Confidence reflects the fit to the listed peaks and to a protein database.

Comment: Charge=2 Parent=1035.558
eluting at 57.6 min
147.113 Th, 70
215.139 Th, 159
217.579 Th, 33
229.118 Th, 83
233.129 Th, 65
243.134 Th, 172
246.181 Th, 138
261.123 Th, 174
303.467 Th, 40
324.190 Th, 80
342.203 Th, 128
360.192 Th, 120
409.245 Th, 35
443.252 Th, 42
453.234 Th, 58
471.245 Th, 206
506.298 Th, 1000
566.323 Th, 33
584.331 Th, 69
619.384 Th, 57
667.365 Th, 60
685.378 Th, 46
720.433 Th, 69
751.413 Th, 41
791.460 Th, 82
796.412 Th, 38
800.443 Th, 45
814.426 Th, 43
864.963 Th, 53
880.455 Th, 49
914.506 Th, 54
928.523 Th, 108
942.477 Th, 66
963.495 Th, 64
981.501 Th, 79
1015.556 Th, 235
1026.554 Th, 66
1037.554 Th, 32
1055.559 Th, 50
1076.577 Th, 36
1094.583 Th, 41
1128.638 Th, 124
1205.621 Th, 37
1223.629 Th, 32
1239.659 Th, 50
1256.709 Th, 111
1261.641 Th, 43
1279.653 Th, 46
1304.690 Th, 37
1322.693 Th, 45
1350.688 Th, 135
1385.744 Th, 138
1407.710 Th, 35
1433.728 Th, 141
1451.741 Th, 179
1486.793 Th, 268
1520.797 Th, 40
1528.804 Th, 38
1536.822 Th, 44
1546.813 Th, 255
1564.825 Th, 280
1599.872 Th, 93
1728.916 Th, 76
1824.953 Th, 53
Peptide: EIVELTEQISHATIPYVK (99%)
Elemental formula: C94H152N22O30 | Matched intensity: 90% | Bond coverage: 16 of 17 | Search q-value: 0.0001 | Measured neutral mass: 2069.101 Da | Order taken from the database: E1-I2
Peak labels: 147.113: y1 | 215.139: a2 | 229.118: int. VE | 233.129: int. PY-28 | 243.134: b2 | 246.181: y2 | 261.123: int. PY | 324.190: b3-18 | 342.203: b3 | 360.192: int. PYV | 409.245: y3 | 443.252: a4 | 453.234: b4-18 | 471.245: b4 | 506.298: y4 | 566.323: b5-18 | 584.331: b5 | 619.384: y5 | 667.365: b6-18 | 685.378: b6 | 720.433: y6 | 791.460: y7 | 796.412: b7-18 | 800.443: y14^2 | 814.426: b7 | 864.963: y15^2 | 914.506: y16^2 | 928.523: y8 | 942.477: b8 | 1015.556: y9 | 1026.554: precursor-18^2 | 1037.554: b9-18 | 1055.559: b9 | 1128.638: y10 | 1256.709: y11 | 1261.641: b11-18 | 1279.653: b11 | 1322.693: a12 | 1350.688: b12 | 1385.744: y12 | 1433.728: b13-18 | 1451.741: b13 | 1486.793: y13 | 1536.822: a14 | 1546.813: b14-18 | 1564.825: b14 | 1599.872: y14 | 1728.916: y15 | 1824.953: b16

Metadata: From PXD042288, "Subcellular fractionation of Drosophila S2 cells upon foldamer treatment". Organism(s): Drosophila melanogaster. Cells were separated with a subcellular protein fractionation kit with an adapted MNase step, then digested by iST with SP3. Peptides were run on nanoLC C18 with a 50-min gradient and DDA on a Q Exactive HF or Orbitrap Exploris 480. Digestion of the proteins employed trypsin. Instrument: Q Exactive HF; fragmentation: HCD.